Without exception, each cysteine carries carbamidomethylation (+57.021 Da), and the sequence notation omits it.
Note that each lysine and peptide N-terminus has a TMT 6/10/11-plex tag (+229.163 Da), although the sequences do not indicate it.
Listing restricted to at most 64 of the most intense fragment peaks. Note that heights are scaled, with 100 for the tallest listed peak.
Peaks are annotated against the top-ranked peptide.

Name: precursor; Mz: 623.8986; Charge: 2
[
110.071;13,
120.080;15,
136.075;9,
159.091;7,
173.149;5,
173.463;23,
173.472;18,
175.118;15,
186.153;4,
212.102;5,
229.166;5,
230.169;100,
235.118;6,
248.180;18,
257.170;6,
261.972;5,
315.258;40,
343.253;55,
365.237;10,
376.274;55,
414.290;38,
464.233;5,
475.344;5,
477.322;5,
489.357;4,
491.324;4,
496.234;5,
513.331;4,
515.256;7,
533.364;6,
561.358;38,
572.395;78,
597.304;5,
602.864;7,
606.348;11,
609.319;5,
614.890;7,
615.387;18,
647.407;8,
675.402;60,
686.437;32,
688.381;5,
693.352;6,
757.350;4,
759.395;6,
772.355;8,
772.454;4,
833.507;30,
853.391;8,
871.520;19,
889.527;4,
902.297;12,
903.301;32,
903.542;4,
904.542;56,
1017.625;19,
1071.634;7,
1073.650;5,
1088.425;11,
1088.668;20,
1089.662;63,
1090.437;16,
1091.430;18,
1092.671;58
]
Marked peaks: 120.080 = immonium F; 212.102 = internal NP; 230.169 = cleaved tag; 315.258 = a1; 343.253 = b1; 376.274 = y1; 414.290 = b2; 475.344 = y2; 533.364 = a3; 561.358 = b3; 572.395 = y3; 614.890 = precursor-H2O 2+; 615.387 = precursor-NH3 2+; 647.407 = a4; 675.402 = b4; 686.437 = y4; 772.454 = b5; 833.507 = y5; 871.520 = b6; 904.542 = y6
Putative peptide: LAFNPVK (prob. 60%); alternatively IAFNPVK (prob. 35%)
These differ only by I and L, which have the same mass.
Precursor neutral mass: 1245.783 Da

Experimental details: The sample is from Thermochaetoides thermophila. Sample conditions: strain: CGMCC 3.17990; material: mycelium; medium: CCM medium; time: 3 days growth; temperature: 30, 50 and 55 °C mixed in one TMT set; fraction: 10. The protease used was trypsin. These are HCD spectra acquired on Q Exactive Plus.